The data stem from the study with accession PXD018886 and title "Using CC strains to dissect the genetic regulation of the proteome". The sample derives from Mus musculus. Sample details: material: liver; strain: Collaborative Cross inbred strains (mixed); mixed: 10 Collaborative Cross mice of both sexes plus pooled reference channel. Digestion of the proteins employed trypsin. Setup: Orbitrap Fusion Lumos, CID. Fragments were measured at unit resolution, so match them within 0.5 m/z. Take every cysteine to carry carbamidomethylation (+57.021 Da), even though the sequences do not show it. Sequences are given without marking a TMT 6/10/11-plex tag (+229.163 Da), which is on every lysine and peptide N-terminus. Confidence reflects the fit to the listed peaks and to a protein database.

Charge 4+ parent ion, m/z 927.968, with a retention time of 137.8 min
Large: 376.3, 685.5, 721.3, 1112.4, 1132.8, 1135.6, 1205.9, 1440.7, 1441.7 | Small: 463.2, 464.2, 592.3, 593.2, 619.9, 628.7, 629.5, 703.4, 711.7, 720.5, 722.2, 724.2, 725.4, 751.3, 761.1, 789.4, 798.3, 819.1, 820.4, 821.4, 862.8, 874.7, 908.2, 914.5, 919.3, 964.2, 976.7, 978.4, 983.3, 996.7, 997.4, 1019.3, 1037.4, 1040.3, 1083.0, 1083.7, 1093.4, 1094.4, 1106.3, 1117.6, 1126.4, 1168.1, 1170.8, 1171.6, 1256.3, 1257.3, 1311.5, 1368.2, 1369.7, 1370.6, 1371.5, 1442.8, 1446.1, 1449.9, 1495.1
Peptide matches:
- MNEDTGTDYLAPWQLAQVADGGGIGVVEESK | very likely
Modifications: only the fixed ones; Formula: C156[13C]8H256N38[15N]2O55S; Calculated mass: 3707.8395 Da; Matched intensity: 41%; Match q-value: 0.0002
Explained peaks: 721.3 -> y4; 685.5 -> b10(2+); 1440.7 -> b11; 376.3 -> y1; 976.7 -> y7; 820.4 -> y5 or b5; 1170.8 -> y21(2+); 983.3 -> b15(2+); 1369.7 -> b10; 463.2 -> y2; 1370.6 -> b10 iso1; 722.2 -> y4 iso1; 592.3 -> y3; 1093.4 -> b8; 1256.3 -> b9; 724.2 -> y13(2+); 1083.0 -> b17(2+); 1094.4 -> b8 iso1; 978.4 -> b7; 919.3 -> y6; 593.2 -> y3 iso1; 703.4 -> y4-H2O; 464.2 -> y2 iso1; 1257.3 -> b9 iso1